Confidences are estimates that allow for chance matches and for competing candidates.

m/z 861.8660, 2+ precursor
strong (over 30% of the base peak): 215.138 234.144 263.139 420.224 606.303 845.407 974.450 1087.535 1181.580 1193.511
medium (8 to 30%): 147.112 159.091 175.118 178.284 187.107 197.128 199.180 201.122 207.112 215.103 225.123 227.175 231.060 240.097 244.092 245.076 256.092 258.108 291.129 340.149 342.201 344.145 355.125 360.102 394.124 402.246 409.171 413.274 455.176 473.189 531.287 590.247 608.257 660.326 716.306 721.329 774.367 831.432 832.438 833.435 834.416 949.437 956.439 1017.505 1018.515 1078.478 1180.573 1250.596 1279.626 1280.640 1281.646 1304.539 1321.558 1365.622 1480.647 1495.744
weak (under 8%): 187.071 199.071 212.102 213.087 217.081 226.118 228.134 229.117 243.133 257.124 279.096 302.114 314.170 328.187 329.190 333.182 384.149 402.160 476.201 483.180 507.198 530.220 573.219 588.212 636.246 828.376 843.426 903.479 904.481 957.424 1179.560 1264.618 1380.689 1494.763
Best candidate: GSEQQDEDIDWWSK (prob. 0.99)
Theoretical neutral mass: 1721.7169 Da
Explained intensity: 25%
Bond coverage: 10 of 13
Neutral mass: 1721.717 Da
Order not fixed by the main ion series: G1-Q4
Ions assigned: [(147.11, "y1"), (234.14, "y2"), (420.22, "y3"), (606.30, "y4"), (721.33, "y5"), (834.42, "y6"), (949.44, "y7"), (1078.48, "y8"), (1193.51, "y9"), (1321.56, "y10"), (402.16, "b4"), (530.22, "b5"), (1304.54, "y10-NH3"), (716.31, "y11-H2O²⁺"), (256.09, "b3-H2O"), (384.15, "b4-H2O"), (344.15, "int(DID)"), (360.10, "int(DED)"), (473.19, "int(DEDI)"), (159.09, "Imm-W")]

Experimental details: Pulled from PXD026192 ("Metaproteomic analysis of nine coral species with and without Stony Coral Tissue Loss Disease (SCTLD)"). Recorded for this sample: organism: Meandrina meandrites; material: coral nubbin (tissue with skeleton). Digestion: trypsin. The mass spectrometer was Orbitrap Fusion Lumos.